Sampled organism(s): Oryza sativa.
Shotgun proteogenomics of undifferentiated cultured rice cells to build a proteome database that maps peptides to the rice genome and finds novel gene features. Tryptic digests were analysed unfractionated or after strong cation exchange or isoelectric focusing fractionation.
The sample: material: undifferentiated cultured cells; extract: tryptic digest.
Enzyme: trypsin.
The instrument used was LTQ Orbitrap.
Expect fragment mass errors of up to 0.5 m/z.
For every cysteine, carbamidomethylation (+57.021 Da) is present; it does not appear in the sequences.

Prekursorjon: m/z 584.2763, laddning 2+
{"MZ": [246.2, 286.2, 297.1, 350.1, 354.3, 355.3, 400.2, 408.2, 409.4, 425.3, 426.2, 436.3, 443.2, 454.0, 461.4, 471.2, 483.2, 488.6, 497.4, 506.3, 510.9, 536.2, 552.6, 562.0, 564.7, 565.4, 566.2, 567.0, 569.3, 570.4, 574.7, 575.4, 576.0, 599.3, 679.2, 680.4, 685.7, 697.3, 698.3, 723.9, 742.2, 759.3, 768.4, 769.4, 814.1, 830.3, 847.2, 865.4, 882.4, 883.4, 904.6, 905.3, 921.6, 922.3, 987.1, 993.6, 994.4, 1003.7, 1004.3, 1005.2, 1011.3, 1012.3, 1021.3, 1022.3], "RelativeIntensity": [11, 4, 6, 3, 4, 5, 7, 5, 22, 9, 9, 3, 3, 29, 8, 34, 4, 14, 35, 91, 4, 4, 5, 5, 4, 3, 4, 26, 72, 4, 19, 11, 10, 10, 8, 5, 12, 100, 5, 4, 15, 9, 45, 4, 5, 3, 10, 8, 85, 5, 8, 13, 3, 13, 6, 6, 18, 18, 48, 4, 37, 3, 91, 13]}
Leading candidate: GVENAQCYVK
Chance of being right: 0.99
Formula: C49H78N14O17S; Matched intensity: 67%; Bonds covered: 8 of 9; Source protein: Acetyl-CoA carboxylase 2 (ACC2, B9FK36); Position in protein: 1615-1624; Observed mass: 1166.538 Da; Order not fixed by the main ion series: G1-V2
Peak annotations: 246.2: y2, 286.2: b3, 400.2: b4, 409.4: y3, 443.2: a5, 471.2: b5, 506.3: y8 2+, 569.3: y4, 570.4: y4 isotope, 575.4: parent-H2O 2+, 599.3: b6, 697.3: y5, 698.3: y5 isotope, 742.2: b7-NH3, 759.3: b7, 768.4: y6, 769.4: y6 isotope, 865.4: y7-NH3, 882.4: y7, 883.4: y7 isotope, 905.3: b8-NH3, 922.3: b8, 994.4: y8-NH3, 1011.3: y8, 1012.3: y8 isotope, 1021.3: b9, 1022.3: b9 isotope